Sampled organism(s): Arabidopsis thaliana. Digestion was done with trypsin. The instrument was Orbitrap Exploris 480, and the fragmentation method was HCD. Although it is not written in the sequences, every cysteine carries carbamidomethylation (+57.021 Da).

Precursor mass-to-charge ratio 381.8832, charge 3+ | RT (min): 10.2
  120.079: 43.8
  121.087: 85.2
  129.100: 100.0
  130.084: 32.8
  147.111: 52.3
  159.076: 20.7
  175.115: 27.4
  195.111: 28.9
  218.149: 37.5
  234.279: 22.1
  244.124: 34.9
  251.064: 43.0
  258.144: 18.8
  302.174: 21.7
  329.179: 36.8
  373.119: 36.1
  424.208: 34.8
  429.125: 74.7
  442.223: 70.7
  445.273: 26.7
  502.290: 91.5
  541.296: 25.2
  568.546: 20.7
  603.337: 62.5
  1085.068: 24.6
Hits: {"KDPTVTGVQAK": 0.99}
Modified residues: none | Error: -1.5 ppm | Intensity explained: 62% | Bond coverage: 7 of 10 | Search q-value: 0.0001 | Stretches of unproven order: K1-D2, P3-T4, V8-Q9
Assignments: y1 147.11; y2 218.15; y4 445.27; y5 502.29; y6 603.34; y6++ 302.17; b2 244.12; b4 442.22; b5 541.30; y1-H2O 129.10; y1-NH3 130.08; y3-NH3 329.18; b4-H2O 424.21; internal TG 159.08; internal VTG 258.14